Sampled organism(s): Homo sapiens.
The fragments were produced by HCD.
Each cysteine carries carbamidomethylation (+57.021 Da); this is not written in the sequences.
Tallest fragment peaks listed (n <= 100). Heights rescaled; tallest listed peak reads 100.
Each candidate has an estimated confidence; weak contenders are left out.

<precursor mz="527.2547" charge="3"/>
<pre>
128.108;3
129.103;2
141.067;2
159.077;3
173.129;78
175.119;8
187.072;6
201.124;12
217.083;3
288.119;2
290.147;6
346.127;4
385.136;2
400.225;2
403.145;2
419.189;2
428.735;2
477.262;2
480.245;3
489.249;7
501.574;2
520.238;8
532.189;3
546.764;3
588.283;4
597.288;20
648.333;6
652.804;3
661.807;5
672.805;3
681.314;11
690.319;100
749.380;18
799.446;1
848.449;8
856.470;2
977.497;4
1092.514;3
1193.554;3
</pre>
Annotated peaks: 175.119 -> y1 +R | 290.147 -> y2 +D | 419.189 -> y3 +E | 520.238 -> y4 +T | 648.333 -> y5 +K | 749.380 -> y6 +T | 848.449 -> y7 +V | 977.497 -> y8 +E | 489.249 -> y8^2+ | 1092.514 -> y9 +D | 546.764 -> y9^2+ | 597.288 -> y10^2+ +T | 661.807 -> y11^2+ +E | 690.319 -> y12^2+ +G | 201.124 -> b2 +SI | 480.245 -> y8-18^2+ | 588.283 -> y10-18^2+ | 652.804 -> y11-18^2+ | 681.314 -> y12-18^2+ | 173.129 -> a2 | 159.077 -> int. GE-28 | 187.072 -> int. GE | 217.083 -> int. TD | 288.119 -> int. GET | 346.127 -> int. ETD | 403.145 -> int. GETD
Match: SIGETDEVTKTEDR
Estimated probability: 99%
Mods: none
Elemental formula: C63H106N18O29
Share of listed intensity explained: 92%
Backbone bonds with an ion: 12 of 13
Protein match: Zinc finger and SCAN domain-containing protein 9 (ZSCAN9, O15535)
Protein positions: 185-198
Protein's organism: Homo sapiens
Neutral mass: 1578.742 Da
Residues whose order the peaks leave open: S1-I2